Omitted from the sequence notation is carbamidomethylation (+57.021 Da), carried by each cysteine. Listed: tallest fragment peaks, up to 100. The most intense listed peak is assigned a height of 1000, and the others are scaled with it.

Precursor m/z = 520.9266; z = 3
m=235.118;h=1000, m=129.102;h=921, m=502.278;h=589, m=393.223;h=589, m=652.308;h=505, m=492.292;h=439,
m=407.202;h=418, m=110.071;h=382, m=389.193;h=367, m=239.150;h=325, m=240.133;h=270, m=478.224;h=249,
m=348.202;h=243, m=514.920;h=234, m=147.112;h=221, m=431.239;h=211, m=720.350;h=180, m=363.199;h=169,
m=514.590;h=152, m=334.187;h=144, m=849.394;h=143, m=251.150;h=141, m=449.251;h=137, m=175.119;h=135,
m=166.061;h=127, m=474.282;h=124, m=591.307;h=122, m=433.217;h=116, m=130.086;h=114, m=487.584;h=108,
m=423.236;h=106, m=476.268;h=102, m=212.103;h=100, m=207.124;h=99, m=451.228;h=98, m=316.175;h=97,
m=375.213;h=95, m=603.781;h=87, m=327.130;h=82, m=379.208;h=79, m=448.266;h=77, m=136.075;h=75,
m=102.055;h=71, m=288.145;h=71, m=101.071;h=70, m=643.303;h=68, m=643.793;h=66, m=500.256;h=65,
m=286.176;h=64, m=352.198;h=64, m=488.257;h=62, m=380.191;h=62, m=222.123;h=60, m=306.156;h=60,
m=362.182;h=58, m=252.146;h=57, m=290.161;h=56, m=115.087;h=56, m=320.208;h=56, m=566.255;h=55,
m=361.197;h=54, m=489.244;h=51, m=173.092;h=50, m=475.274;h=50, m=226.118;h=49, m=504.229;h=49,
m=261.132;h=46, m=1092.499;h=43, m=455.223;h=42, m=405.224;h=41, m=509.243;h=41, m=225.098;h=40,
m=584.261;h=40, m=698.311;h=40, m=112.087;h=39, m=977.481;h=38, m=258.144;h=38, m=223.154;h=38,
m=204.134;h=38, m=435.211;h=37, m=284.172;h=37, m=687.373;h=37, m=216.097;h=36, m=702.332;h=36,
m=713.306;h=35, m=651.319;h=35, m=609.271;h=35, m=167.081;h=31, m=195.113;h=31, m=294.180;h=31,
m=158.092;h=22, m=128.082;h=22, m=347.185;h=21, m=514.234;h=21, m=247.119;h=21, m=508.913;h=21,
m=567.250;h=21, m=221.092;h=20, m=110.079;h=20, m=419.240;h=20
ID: QKPNDKEEIDTSR picked at isotope +1, 90%
Mods: none
Chemical formula: C63H106N20O26
Matched intensity: 28%
Cleavages seen: 10 of 12
From protein: Midasin (MDN1, Q9NU22)
Taxon: Homo sapiens
Neutral mass: 1559.758 Da (M+1 peak)
Order taken from the database: Q1-K2, T11-S12
Interpreted peaks:
m/z 101.071: a1
m/z 102.055: imm. E
m/z 112.087: imm. R-17
m/z 158.092: y1-17
m/z 175.119: y1
m/z 226.118: b4-17^2
m/z 239.150: b2-18
m/z 240.133: b2-17
m/z 327.130: internal PND
m/z 347.185: b6-18^2
m/z 363.199: y3
m/z 435.211: y11^3
m/z 451.228: b4-17
m/z 455.223: internal KPND
m/z 478.224: y4
m/z 489.244: y8^2
m/z 514.590: prec-18^3
m/z 514.920: prec-17^3
m/z 566.255: b5-17
m/z 591.307: y5
m/z 603.781: y10^2
m/z 643.303: y11-18^2
m/z 643.793: y11-17^2
m/z 652.308: y11^2
m/z 702.332: y6-18
m/z 713.306: internal PNDKEE
m/z 720.350: y6
m/z 849.394: y7
m/z 977.481: y8
m/z 1092.499: y9

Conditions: The sample under study is from Homo sapiens. Experimental condition: material: cell line; strain: TYKNUCP. Proteolytic enzyme: trypsin. Ions fragmented via HCD.